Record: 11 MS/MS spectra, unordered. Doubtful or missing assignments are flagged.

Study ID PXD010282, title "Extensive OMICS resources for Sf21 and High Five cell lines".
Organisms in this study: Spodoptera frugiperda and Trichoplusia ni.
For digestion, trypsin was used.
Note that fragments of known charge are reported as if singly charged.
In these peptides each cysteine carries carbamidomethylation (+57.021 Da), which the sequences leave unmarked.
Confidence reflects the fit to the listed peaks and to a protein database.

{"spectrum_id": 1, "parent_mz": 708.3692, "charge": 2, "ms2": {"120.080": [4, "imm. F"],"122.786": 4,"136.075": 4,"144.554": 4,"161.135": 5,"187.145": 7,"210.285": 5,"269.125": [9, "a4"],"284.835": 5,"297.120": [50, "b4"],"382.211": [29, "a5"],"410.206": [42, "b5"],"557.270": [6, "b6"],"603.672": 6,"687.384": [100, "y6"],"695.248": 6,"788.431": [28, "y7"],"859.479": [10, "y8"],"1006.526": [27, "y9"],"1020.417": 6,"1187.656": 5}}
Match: [Gln->pyro-Glu]-QGGALFATPPAQFK 90%
Intensity explained: 84%; Cleavages seen: 5 of 13; Source protein: Calcium load-activated calcium channel (LOC113501369, A0A7E5WC48)

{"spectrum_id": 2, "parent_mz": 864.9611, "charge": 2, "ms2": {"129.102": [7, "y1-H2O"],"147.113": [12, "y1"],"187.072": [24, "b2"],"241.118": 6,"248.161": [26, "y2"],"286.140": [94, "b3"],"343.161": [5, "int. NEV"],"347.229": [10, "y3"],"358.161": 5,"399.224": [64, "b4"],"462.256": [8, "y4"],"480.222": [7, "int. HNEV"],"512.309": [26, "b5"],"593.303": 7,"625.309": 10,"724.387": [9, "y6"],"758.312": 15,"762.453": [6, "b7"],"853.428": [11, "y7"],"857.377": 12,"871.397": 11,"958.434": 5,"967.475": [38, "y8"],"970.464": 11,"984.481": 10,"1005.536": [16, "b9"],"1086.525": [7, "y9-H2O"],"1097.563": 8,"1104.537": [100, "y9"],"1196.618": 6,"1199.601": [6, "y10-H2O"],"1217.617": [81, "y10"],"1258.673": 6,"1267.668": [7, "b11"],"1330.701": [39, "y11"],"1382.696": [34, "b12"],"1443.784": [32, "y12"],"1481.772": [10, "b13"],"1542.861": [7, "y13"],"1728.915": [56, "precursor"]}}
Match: DAVLIIHNEVYDVTK 99%
Intensity explained: 87%; Cleavages seen: 12 of 14; Source protein: Cytochrome b5 (LOC113493705, A0A7E5VGQ9)

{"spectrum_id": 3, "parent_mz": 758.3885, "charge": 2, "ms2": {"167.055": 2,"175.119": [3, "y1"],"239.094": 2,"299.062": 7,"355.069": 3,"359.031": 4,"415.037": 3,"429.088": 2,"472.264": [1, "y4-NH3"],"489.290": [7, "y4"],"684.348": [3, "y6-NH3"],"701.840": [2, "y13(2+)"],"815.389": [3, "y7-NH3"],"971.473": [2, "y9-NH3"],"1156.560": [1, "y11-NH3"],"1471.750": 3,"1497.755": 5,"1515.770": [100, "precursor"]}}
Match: ITQGQGVMPDGTRR 60%

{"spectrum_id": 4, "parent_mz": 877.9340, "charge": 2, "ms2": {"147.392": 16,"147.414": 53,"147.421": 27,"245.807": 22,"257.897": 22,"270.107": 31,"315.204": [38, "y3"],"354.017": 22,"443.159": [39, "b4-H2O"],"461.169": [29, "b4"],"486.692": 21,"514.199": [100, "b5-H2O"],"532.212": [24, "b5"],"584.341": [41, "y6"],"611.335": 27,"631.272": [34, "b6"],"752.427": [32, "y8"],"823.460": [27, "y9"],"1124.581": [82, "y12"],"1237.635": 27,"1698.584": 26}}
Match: [Acetyl]-MADTAVATEAPAPATPAK 90%
Intensity explained: 60%; Cleavages seen: 7 of 17

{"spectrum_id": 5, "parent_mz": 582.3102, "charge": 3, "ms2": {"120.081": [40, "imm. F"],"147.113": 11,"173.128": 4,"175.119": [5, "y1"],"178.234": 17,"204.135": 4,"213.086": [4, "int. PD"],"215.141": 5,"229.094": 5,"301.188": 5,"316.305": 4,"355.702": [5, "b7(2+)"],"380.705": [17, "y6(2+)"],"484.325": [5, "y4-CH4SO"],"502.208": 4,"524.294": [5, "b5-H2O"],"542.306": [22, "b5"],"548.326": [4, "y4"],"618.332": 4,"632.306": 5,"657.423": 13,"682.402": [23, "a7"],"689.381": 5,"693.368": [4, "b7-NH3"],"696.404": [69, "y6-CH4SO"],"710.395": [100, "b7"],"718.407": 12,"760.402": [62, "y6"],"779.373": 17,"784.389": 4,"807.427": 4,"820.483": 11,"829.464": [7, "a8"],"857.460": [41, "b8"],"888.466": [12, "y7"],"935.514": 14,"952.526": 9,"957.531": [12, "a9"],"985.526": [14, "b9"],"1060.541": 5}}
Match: RLANSPAFQPDIIM[Oxidation]R 90%
Intensity explained: 74%; Cleavages seen: 6 of 14; Source protein: 26S proteasome non-ATPase regulatory subunit 5 (LOC113500662, A0A7E5WAV8)

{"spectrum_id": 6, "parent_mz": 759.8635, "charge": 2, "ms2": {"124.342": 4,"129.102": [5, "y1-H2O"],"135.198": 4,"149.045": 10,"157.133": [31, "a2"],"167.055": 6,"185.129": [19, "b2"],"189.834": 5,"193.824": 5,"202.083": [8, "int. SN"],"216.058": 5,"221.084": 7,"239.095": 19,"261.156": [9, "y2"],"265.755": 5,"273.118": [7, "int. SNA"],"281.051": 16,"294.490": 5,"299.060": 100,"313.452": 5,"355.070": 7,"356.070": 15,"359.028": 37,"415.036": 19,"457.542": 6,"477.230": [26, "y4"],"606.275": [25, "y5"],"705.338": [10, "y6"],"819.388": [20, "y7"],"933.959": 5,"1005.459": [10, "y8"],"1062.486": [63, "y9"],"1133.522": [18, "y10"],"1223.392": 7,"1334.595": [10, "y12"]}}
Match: ALSNAGWNVESENK 99%
Intensity explained: 47%; Cleavages seen: 9 of 13

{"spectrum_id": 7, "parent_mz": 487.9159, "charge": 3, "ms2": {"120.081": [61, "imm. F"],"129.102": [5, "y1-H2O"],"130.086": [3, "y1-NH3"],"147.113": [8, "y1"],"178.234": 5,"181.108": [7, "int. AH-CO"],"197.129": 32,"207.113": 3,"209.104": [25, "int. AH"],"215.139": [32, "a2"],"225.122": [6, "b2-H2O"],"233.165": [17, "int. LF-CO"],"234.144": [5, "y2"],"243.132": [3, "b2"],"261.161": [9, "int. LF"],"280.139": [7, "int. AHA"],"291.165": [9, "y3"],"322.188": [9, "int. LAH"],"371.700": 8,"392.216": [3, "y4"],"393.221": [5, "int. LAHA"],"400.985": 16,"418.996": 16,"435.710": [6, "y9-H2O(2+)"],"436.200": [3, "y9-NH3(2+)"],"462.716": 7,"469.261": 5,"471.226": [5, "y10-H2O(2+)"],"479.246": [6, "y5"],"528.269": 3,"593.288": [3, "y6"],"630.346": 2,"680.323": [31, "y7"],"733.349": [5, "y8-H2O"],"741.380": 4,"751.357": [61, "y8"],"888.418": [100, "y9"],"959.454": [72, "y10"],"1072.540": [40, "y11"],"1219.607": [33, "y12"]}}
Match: ELFLAHASNSTGSK 99%
Intensity explained: 85%; Cleavages seen: 12 of 13; Source protein: CCAAT/enhancer-binding protein gamma-like (LOC113494258, A0A7E5VJ43)

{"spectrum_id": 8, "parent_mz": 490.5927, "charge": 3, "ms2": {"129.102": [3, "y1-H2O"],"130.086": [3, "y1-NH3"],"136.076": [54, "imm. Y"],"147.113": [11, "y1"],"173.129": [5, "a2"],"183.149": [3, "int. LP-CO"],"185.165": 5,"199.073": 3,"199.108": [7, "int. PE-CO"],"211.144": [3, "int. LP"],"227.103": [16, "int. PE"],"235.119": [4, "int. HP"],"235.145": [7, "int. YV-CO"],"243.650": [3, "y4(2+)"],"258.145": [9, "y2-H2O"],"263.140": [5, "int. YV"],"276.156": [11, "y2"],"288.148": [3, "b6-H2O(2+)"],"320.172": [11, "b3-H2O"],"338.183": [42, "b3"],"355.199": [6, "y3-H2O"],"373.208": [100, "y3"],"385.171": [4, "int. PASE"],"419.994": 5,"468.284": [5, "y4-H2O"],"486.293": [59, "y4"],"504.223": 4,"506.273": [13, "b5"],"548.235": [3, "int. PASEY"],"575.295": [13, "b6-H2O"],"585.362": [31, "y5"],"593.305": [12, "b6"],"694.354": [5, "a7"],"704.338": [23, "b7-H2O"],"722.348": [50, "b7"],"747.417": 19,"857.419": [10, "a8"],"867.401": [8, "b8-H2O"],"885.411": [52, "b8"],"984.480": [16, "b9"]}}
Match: SIHPASEYVLPEK 99%
Intensity explained: 94%; Cleavages seen: 9 of 12; Source protein: Arrestin domain-containing protein 2-like (LOC113503508, A0A7E5WKW4)

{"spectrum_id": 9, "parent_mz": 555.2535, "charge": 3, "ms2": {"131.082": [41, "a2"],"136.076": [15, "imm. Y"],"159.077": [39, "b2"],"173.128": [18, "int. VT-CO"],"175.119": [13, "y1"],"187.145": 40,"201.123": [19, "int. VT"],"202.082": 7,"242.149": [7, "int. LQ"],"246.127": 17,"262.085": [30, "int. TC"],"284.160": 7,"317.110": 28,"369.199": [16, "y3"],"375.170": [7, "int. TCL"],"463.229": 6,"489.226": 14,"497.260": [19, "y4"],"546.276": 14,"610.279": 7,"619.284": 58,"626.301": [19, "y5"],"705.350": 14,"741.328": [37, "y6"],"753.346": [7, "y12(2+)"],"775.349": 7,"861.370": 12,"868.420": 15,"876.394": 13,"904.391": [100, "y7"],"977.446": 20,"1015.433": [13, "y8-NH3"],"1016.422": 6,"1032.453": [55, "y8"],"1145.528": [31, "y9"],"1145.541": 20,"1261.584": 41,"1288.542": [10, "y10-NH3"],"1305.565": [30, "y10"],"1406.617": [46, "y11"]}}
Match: SAVTCLQYDEQGHR 99%
Intensity explained: 62%; Cleavages seen: 11 of 13; Source protein: WD repeat-containing protein 3 (LOC113492037, A0A7E5VA11)

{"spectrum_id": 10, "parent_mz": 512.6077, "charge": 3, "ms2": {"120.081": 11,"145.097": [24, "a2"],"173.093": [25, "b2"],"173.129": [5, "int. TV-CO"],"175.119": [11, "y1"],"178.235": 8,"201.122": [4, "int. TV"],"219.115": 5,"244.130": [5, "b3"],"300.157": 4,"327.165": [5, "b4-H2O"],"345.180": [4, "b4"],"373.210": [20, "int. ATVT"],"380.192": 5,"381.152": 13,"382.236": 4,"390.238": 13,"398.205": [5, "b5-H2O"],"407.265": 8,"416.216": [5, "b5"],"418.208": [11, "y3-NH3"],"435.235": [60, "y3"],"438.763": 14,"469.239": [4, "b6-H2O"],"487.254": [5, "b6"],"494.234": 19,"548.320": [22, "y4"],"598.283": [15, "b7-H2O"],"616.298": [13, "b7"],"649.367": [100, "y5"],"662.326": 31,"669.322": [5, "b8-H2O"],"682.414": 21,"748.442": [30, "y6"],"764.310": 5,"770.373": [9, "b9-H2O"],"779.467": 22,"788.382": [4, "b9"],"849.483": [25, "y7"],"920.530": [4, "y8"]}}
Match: TAATAAEATVTLPYR 99%
Intensity explained: 70%; Cleavages seen: 12 of 14; Source protein: Protein phosphatase 1 regulatory subunit 12B isoform X1 (LOC113508672, A0A7E5X556)

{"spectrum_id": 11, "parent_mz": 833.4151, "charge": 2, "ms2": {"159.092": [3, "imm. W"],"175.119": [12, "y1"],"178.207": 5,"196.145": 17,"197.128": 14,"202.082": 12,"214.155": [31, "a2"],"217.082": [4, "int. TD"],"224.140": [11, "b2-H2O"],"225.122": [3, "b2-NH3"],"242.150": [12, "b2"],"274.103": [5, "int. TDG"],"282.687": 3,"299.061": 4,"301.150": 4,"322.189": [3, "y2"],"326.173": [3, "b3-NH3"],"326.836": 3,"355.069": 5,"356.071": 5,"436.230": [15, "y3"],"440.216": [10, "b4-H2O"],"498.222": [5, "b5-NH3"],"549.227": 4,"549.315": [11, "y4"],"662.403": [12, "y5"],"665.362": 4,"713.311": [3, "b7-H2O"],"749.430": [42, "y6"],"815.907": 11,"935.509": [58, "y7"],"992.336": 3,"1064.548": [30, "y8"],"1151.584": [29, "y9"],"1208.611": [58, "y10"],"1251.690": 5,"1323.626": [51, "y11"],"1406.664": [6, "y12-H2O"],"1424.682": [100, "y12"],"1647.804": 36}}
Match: QLTDGSEWSLLNFR 99%
Intensity explained: 79%; Cleavages seen: 12 of 13; Source protein: protein-tyrosine-phosphatase (LOC113497897, A0A7E5VYX5)